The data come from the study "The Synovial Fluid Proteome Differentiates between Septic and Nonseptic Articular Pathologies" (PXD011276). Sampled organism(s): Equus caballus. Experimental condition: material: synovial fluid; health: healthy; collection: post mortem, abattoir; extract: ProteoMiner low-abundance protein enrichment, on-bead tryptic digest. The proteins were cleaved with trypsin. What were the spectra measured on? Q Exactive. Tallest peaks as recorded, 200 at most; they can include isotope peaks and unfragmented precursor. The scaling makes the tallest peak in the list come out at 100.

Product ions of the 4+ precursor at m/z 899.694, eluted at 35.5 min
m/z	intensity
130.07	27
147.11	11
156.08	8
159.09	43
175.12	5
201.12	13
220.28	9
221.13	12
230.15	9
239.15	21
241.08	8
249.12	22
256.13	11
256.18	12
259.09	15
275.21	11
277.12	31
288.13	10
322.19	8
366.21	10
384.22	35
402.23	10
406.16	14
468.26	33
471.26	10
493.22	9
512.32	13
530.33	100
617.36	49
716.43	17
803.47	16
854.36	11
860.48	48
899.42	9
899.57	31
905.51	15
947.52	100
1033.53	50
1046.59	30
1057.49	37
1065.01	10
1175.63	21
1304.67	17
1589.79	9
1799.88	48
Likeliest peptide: VRPDSSGHGNTRPINPDWGTFEEVSGSVSPGTKK
Estimated probability: 90%
Molecular formula: C154H239N47O53
Calculated monoisotopic mass: 3594.7451 Da
Bond coverage: 13 of 33
Precursor neutral mass: 3594.747 Da
Annotation:
- 147.11: y_1
- 159.09: immonium W
- 221.13: internal TF-CO
- 230.15: internal TK
- 239.15: b_2-NH3
- 241.08: internal EE-H2O
- 249.12: internal TF
- 256.13: internal PGT
- 256.18: b_2
- 259.09: internal EE
- 275.21: y_2
- 277.12: internal FE
- 384.22: internal PGTK
- 402.23: y_8^2
- 406.16: internal FEE
- 468.26: b_4
- 512.32: y_5-H2O
- 530.33: y_5
- 617.36: y_6
- 716.43: y_7
- 803.47: y_8
- 860.48: y_9
- 947.52: y_10
- 1046.59: y_11
- 1175.63: y_12
- 1304.67: y_13